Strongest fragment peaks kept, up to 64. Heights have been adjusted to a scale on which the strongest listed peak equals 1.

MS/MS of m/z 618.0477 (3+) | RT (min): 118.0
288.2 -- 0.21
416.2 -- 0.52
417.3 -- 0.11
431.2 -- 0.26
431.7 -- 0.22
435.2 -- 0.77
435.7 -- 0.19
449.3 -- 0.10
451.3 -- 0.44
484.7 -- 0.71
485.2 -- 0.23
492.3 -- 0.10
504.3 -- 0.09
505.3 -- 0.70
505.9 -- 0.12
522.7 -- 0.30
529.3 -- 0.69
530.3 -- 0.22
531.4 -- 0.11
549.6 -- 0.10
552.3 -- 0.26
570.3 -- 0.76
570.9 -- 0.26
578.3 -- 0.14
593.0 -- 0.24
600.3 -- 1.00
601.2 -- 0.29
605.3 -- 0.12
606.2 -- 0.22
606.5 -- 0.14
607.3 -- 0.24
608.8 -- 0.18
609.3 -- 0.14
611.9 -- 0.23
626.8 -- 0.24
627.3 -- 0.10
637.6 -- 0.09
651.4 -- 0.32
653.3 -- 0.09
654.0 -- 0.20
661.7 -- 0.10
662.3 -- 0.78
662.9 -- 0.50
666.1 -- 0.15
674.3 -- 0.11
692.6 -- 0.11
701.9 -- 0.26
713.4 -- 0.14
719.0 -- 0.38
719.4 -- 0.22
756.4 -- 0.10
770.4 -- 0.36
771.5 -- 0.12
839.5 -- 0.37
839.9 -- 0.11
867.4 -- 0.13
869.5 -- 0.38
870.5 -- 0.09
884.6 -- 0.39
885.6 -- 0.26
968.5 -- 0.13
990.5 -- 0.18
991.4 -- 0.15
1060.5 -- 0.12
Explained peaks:
288.2 y_2 +LR
416.2 y_3 +Q
529.3 y_4 +L
600.3 y_5 +A
713.4 y_6 +L
770.4 y_7 +G
884.6 y_8 +N
492.3 y_9++ +V
674.3 y_13++
505.3 b_2 +(+304.21)-SI
756.4 b_5 +PPG
869.5 b_6 +L
968.5 b_7 +V
484.7 b_7++
570.3 b_9++ +NG
626.8 b_10++ +L
662.3 b_11++ +A
719.0 b_12++ +L
839.5 b_14++ +QL
867.4 y_8-NH3
653.3 b_11-H2O++
417.3 y_3 M+1
530.3 y_4 M+1
601.2 y_5 M+1
771.5 y_7 M+1
870.5 b_6 M+1
885.6 y_8 M+1
Candidates, best first: {"(+304.21)-SIPPGLVNGLALQLR": "secure, 99%"}
Monoisotopic mass: 1851.1267 Da; Mass error: -2.9 ppm; Cleavages seen: 11 of 14; Source protein: BH3-interacting domain death agonist (BID, P55957); Position in protein: 100-114; Observed mass: 1851.121 Da; Residues whose order the peaks leave open: S1-I2, P3-G5

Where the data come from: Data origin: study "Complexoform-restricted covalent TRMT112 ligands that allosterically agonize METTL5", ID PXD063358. organism=Homo sapiens. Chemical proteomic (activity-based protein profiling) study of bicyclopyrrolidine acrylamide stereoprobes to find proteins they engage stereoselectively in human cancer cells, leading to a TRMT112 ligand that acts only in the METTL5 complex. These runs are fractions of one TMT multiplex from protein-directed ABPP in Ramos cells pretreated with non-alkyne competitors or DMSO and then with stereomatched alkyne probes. Sample conditions: strain: Ramos; material: cells; extract: streptavidin enrichment of probe-labelled proteins (protein-directed ABPP); method: TMT multiplex, MS3, Orbitrap; multiplexed conditions: DMSO or competitors FWG-1A, FWG-1B, FWG-2A, FWG-2B (50 µM, 3 h) followed by alkyne probes FWG-3A, FWG-3B, FWG-4A, FWG-4B (10 µM, 1 h); fraction: 10. Digestion enzyme: trypsin. Fragmented by CID. Low-resolution MS/MS; allow 0.5 m/z on fragment masses.